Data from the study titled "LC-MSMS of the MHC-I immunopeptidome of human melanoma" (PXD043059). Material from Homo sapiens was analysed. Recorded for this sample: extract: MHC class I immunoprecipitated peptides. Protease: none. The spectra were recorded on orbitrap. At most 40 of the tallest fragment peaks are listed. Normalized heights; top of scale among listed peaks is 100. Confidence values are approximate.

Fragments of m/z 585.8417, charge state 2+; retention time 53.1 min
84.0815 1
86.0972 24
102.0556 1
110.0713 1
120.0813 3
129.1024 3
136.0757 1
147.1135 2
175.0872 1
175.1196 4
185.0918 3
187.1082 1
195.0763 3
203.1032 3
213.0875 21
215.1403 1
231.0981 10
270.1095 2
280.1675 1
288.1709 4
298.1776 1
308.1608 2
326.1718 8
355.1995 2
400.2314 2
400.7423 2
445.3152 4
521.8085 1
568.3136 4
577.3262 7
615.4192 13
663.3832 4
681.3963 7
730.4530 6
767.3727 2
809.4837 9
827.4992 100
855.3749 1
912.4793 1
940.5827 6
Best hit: ETIPDGIGKLK - 99%
PTMs: none; Formula: C52H91N13O17; Calculated mass: 1169.6656 Da; Bonds covered: 6 of 10; Protein's organism: Homo sapiens; Neutral mass: 1169.669 Da; Order taken from the database: E1-T2, G6-I7, G8-L10
Assigned peaks:
147.1135,y1
445.3152,y4
615.4192,y6
730.4530,y7
827.4992,y8
940.5827,y9
231.0981,b2
129.1024,y1-H2O
809.4837,y8-H2O
213.0875,b2-H2O
326.1718,b3-H2O
102.0556,a1
203.1032,a2
577.3262,parent-NH3(2+)
215.1403,internal TI
270.1095,internal PDG
568.3136,internal PDGIGK
84.0815,imm K-NH3
86.0972,imm L/I